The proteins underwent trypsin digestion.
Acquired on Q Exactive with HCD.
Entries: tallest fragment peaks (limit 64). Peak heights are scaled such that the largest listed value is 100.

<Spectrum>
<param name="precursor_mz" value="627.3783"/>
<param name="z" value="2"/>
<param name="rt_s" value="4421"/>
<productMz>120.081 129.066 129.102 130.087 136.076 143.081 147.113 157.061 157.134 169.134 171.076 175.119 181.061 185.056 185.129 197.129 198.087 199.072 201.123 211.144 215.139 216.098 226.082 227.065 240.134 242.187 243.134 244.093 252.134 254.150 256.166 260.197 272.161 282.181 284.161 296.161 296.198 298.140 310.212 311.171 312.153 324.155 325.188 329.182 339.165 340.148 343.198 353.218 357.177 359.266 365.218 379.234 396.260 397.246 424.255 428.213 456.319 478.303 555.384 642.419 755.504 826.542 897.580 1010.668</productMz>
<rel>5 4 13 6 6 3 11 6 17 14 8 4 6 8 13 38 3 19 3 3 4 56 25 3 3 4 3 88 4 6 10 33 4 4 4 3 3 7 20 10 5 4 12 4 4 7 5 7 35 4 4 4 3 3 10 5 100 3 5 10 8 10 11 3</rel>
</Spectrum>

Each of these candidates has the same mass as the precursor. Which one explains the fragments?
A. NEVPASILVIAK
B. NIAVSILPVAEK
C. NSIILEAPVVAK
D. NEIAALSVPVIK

Answer: D
Matched b and y ions: 3 for A, 2 for B, 1 for C and 13 for D.

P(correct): 0.99
Fragment assignments: 456.32 = y4; 244.09 = b2; 216.10 = a2; 197.13 = VP internal; 357.18 = b3; 260.20 = y2; 226.08 = b2-H2O; 310.21 = PVI internal; 157.13 = IA-CO internal; 169.13 = VP-CO internal; 185.13 = IA internal; 129.10 = y1-H2O; 147.11 = y1; 897.58 = y9; 826.54 = y8; 642.42 = y6; 256.17 = IAA internal; 755.50 = y7; 340.15 = b3-NH3; 130.09 = y1-NH3; 254.15 = ALS-H2O internal; 343.20 = AALS internal; 555.38 = y5; 428.21 = b4; 329.18 = a3; 215.14 = EI-CO internal; 359.27 = y3; 242.19 = y2-H2O; 272.16 = ALS internal; 339.17 = b3-H2O; 284.16 = SVP internal; 1010.67 = y10; 296.20 = VPV internal; 397.25 = LSVP internal; 143.08 = AA internal; 243.13 = EI internal; 227.07 = b2-NH3; 201.12 = LS internal